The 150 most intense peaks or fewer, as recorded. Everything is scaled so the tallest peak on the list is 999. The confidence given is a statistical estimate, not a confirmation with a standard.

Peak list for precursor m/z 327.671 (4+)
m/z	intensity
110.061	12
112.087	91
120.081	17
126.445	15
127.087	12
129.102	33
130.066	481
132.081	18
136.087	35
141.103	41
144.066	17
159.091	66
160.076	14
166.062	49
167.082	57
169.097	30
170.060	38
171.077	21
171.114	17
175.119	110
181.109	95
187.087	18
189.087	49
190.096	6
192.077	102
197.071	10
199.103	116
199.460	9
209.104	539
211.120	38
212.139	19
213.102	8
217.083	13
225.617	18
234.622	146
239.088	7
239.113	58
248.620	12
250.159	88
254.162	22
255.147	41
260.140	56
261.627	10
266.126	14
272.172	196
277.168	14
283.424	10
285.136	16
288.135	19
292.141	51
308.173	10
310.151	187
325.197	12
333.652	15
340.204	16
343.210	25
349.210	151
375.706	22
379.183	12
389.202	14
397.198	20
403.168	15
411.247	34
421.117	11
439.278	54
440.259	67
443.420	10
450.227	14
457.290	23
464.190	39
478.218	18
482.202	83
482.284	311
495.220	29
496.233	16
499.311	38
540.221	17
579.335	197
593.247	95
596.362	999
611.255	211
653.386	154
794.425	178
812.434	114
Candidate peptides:
1) AHTWDTPARPR: 99%
Formula: C57H86N20O16; Calculated mass: 1306.6531 Da; Share of listed intensity explained: 68%; Backbone bonds with an ion: 8 of 10; From protein: Uncharacterized protein (SMACR_00005, A0A8S8ZEJ3); Position in protein: 37-47; Taxon: Sordaria macrospora; Residues the ladder does not order: A1-H2, A8-R9
Identified fragments: {"112.087": "immonium R-NH3", "141.103": "internal-PA-CO", "159.091": "immonium W", "169.097": "internal-PA", "175.119": "y1", "181.109": "a2", "189.087": "internal-DT-CO", "199.460": "y5^3", "209.104": "b2", "211.120": "internal-HT-CO", "217.083": "internal-DT", "239.113": "internal-HT", "248.620": "b4^2", "250.159": "y4^2", "254.162": "y2-H2O", "255.147": "y2-NH3", "260.140": "internal-TW-CO", "272.172": "y2", "288.135": "internal-TW", "292.141": "b3-H2O", "310.151": "b3", "325.197": "internal-PAR", "340.204": "y6-H2O^2", "349.210": "y6^2", "411.247": "y3-NH3", "478.218": "b4-H2O", "482.284": "y4-NH3", "496.233": "b4", "499.311": "y4", "540.221": "internal-HTWD", "579.335": "y5-NH3", "593.247": "b5-H2O", "596.362": "y5", "611.255": "b5", "794.425": "y7-H2O", "812.434": "y7"}

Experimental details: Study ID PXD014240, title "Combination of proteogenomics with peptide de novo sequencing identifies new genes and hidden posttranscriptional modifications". Sample organism: Sordaria macrospora. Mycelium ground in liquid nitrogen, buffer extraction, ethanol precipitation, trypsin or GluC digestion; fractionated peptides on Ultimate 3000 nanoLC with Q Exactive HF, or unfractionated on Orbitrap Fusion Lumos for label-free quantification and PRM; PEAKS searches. Experimental condition: strain: R19027 (wild type); genotype: wild type; genome: PRJNA391581; material: mycelium; time: 7 days; medium: BMM liquid medium; method: trypsin digestion, pH 8. Digested with trypsin.